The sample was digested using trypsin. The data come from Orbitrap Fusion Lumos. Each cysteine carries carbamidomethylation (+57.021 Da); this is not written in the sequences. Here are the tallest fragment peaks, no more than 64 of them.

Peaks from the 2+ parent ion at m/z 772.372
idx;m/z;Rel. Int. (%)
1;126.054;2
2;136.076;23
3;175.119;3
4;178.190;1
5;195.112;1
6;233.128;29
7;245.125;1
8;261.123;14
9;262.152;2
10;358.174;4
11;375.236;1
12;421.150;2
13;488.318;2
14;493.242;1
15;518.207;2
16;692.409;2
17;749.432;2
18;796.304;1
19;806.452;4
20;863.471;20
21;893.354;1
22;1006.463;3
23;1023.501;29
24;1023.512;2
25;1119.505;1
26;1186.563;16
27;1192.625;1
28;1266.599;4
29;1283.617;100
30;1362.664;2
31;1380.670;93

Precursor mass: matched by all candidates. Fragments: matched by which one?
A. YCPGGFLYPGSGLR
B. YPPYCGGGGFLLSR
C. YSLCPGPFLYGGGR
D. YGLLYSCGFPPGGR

B, i.e. YPPYCGGGGFLLSR. The b and y ions that match come to 3 for A, 14 for B, 2 for C and 2 for D.

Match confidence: 0.99
Peak assignments: 175.119 -> y1 +R; 262.152 -> y2 +S; 375.236 -> y3 +L; 488.318 -> y4 +L; 692.409 -> y6 +GF; 749.432 -> y7 +G; 806.452 -> y8 +G; 863.471 -> y9 +G; 1023.501 -> y10 +C; 1186.563 -> y11 +Y; 1283.617 -> y12 +P; 1380.670 -> y13 +P; 261.123 -> b2 +YP; 358.174 -> b3 +P; 245.125 -> y2-17; 1266.599 -> y12-17; 1362.664 -> y13-18; 233.128 -> a2; 195.112 -> PP internal; 421.150 -> PYC internal; 518.207 -> PPYC internal; 136.076 -> imm(Y)